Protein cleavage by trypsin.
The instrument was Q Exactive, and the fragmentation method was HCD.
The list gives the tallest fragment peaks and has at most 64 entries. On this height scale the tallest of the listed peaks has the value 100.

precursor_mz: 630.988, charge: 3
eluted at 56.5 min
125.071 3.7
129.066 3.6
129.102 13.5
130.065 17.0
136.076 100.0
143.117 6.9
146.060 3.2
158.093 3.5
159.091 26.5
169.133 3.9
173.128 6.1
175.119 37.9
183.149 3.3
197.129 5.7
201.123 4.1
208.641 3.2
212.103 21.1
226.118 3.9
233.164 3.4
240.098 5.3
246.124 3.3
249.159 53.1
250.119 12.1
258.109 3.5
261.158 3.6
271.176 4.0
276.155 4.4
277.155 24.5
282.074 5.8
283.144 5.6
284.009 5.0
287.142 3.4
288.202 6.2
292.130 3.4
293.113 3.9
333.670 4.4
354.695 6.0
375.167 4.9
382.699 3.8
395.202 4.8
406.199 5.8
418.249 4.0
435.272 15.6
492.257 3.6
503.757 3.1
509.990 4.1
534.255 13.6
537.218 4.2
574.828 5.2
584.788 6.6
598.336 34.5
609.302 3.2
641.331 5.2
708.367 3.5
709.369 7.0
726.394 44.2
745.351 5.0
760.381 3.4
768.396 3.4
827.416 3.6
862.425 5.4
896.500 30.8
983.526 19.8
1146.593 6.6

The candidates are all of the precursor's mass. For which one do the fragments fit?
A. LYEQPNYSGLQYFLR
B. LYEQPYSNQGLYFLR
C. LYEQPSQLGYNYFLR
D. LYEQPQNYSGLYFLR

The answer is A. Matched b and y ions per candidate: 12 for A, 8 for B, 7 for C and 7 for D.

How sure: 99%
Assignments: 175.119 = y1 +R, 288.202 = y2 +L, 435.272 = y3 +F, 598.336 = y4 +Y, 726.394 = y5 +Q, 896.500 = y7 +GL, 983.526 = y8 +S, 1146.593 = y9 +Y, 277.155 = b2 +LY, 406.199 = b3 +E, 534.255 = b4 +Q, 745.351 = b6 +PN, 158.093 = y1-NH3, 271.176 = y2-NH3, 418.249 = y3-NH3, 709.369 = y5-NH3, 249.159 = a2, 212.103 = int PN, 226.118 = int QP, 233.164 = int FL-CO, 240.098 = int EQ-H2O, 258.109 = int EQ, 261.158 = int FL, 292.130 = int QY, 293.113 = int YE, 375.167 = int PNY, 136.076 = Imm-Y